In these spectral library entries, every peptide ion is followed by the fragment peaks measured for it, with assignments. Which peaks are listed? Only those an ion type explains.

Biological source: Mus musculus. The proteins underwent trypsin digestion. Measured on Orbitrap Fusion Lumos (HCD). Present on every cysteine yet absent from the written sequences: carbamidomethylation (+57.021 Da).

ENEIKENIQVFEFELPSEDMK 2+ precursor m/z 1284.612
129.102	10	y1-18
147.111	4	y1
226.082	7	b2-18
242.187	3	internal-IK
244.093	10	b2
277.118	6	internal-FE
278.154	13	y2
314.136	3	internal-PSE
355.126	15	b3-18
373.136	29	b3
393.179	8	y3
429.162	21	internal-PSED
486.222	8	b4
522.226	5	y4
609.258	5	y5
688.299	10	y6-18
706.308	100	y6
725.348	12	b6-18
743.358	12	b6
801.387	3	y7-18
819.390	23	y7
839.404	3	b7-18
857.407	7	b7
948.430	9	y8
952.483	3	b8-18
970.482	8	b8
1042.006	4	y17^2
1081.523	3	b9-17
1095.500	14	y9
1098.533	6	b9
1179.591	3	b10-18
1197.615	5	b10
1206.557	3	y10-18
1224.539	11	y10
1275.596	4	precursor-18^2
1344.703	3	b11
1371.608	23	y11
1470.680	12	y12
1598.722	11	y13
1711.803	5	y14
1749.805	5	b14
1825.860	8	y15
1954.878	8	y16
Conf.: 99%

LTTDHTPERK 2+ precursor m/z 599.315
129.101	100	y1-18
130.086	22	y1-17
147.112	46	y1
187.143	29	a2
215.137	30	b2
316.185	23	b3
375.213	30	y6-18^2
384.213	43	y6^2
492.251	37	y8^2
529.309	91	y4
590.298	47	precursor-18^2
630.360	82	y5
767.416	65	y6
882.439	29	y7
983.493	35	y8
Conf.: 99%

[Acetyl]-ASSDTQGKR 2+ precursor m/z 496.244
147.076	12	internal-SS-28
157.060	13	internal-SS-18
175.071	13	internal-SS
175.118	44	y1
183.075	17	b2-18
201.086	31	b2
270.109	14	b3-18
272.087	23	internal-SSD-18
290.097	8	internal-SSD
295.173	28	y5^2
303.217	6	y2
343.685	7	y6-18^2
352.688	16	y6^2
360.235	42	y3
387.199	16	y7-18^2
391.145	9	internal-SSDT
396.203	44	y7^2
430.713	13	y8-18^2
439.718	73	y8^2
471.269	8	y4-17
487.236	28	precursor-18^2
488.294	47	y4
589.340	100	y5
687.339	10	y6-17
704.365	99	y6
774.379	8	y7-17
791.398	95	y7
860.419	17	y8-18
878.426	99	y8
Conf.: 99%